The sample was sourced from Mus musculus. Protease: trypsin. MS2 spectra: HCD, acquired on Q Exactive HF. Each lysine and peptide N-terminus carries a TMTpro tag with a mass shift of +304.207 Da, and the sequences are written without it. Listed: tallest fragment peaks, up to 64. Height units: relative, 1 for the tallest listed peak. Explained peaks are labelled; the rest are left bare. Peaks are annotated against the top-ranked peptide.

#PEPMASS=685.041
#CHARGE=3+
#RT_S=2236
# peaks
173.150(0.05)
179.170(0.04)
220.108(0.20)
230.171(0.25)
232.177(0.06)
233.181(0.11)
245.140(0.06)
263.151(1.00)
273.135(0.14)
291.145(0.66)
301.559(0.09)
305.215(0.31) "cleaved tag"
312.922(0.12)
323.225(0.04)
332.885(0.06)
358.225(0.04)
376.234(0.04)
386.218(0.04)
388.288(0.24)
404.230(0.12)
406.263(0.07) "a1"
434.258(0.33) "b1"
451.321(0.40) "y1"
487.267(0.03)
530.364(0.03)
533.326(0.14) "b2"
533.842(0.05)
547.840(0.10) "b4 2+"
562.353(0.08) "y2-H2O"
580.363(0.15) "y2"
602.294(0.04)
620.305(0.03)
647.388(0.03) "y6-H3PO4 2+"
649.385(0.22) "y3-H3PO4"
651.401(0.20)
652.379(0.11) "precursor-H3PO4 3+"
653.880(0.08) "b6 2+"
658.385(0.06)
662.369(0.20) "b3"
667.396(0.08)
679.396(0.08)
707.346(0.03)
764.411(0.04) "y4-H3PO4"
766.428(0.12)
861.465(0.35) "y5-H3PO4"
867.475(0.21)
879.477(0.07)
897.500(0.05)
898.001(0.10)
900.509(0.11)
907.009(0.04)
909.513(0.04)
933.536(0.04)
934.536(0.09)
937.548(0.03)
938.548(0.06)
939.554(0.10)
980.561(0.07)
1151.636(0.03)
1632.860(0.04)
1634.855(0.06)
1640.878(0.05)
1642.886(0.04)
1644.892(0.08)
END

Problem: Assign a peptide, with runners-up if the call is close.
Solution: EVEKPDS(ph)EK
ID confidence: 99%